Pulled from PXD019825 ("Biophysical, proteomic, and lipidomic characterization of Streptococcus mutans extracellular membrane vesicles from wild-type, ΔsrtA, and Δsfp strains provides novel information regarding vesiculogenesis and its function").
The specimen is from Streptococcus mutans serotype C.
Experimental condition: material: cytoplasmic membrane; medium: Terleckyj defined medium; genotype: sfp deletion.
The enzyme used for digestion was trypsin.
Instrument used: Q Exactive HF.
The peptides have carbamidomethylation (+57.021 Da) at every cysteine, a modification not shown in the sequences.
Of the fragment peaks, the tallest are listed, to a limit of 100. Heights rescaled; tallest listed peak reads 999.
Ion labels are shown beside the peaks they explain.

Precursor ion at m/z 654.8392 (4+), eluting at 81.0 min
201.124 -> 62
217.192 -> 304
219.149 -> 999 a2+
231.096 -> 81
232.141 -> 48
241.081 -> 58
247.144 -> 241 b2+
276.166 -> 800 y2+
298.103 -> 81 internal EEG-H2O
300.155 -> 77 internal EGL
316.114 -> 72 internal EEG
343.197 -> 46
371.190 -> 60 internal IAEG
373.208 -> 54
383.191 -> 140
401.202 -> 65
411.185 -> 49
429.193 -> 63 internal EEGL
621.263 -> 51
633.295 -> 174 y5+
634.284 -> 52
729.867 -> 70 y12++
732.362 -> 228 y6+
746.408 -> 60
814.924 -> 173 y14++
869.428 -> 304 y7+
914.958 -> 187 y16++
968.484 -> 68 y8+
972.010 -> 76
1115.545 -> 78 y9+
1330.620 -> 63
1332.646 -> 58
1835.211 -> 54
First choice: FVEEGLIAEGIKTNFVHVNQDTR (90%)
PTMs: none
Chemical formula: C116H182N32O37
Mass error: -2.5 ppm
Intensity explained: 74%
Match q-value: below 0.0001